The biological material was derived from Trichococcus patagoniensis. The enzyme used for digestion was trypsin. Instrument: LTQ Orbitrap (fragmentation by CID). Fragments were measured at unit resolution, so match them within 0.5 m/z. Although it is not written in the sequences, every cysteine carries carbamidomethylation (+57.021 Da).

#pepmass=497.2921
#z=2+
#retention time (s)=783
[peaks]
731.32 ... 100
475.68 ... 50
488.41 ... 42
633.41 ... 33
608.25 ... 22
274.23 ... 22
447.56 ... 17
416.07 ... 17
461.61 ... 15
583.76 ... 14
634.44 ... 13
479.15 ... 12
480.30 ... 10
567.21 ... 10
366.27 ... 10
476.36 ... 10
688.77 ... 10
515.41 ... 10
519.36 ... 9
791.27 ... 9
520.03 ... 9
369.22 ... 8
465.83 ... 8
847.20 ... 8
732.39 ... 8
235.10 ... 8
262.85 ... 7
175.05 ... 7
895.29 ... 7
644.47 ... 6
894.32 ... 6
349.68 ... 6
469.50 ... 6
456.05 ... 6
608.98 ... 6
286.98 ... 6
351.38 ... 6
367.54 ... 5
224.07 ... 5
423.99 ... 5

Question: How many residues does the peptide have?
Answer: Residues: 8.

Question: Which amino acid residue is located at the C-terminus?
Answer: Lysine, symbol K.

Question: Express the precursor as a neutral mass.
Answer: 992.570 Da. Working: subtract the proton mass 1.00728 from the m/z, then multiply by 2.

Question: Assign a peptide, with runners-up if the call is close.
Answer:
  VYSEVIRK (firm)

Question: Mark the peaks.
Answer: a_2 (235.10) | b_2 (262.85) | y_6++ (366.27) | y_3 (416.07) | y_7++ (447.56) | b_4 (479.15) | precursor-H2O++ (488.41) | y_4 (515.41) | y_5 (644.47) | y_6 (731.32) | y_6 iso1 (732.39) | b_7 (847.20) | y_7 (894.32)

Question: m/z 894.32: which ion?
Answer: m/z 894.32: y_7, the last 7 residues (YSEVIRK), charge 1+.

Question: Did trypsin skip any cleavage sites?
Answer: The enzyme failed to cut after R7, giving a count of 1.

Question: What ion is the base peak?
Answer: It is y_6 at m/z 731.32: the last 6 residues (SEVIRK), charge 1+.

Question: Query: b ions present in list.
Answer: b2, b4 and b7.